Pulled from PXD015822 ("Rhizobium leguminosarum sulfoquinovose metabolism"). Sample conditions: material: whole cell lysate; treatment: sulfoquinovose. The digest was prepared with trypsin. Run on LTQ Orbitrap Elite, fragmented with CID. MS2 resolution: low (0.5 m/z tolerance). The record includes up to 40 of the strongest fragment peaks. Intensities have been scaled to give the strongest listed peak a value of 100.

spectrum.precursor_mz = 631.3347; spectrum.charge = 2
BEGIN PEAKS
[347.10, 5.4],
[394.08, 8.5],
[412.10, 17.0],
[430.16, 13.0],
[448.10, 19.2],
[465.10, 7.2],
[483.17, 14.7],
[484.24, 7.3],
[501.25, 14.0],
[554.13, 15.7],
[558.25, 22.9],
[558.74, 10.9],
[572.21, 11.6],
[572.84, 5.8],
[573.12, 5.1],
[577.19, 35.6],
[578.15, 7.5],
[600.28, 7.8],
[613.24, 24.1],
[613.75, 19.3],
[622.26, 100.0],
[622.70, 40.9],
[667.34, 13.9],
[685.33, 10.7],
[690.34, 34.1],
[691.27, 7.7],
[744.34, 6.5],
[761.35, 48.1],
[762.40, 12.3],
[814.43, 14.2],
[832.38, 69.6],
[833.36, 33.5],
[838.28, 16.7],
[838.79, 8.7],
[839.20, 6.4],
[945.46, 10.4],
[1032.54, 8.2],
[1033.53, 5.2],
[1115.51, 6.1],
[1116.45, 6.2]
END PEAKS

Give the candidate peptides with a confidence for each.
AGTSLAALETAEK (0.99)

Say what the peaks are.
347.10 y3, 412.10 b5-H2O, 430.16 b5, 448.10 y4, 483.17 b6-H2O, 501.25 b6, 572.21 b7, 577.19 y5, 578.15 y5 isotope, 622.26 parent-H2O 2+, 667.34 b8-H2O, 685.33 b8, 690.34 y6, 691.27 y6 isotope, 744.34 y7-NH3, 761.35 y7, 762.40 y7 isotope, 814.43 b9, 832.38 y8, 833.36 y8 isotope, 945.46 y9, 1032.54 y10, 1033.53 y10 isotope, 1116.45 y11-NH3

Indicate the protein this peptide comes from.
Leucine--tRNA ligase (leuS, B5ZV40, Rhizobium leguminosarum), residues 294 to 306; number of other genes with the same peptide: 1.

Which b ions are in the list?
b5, b6, b7, b8 and b9.

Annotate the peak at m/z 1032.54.
mz=1032.54; ion=y10; description=the last 10 residues (SLAALETAEK), charge 1+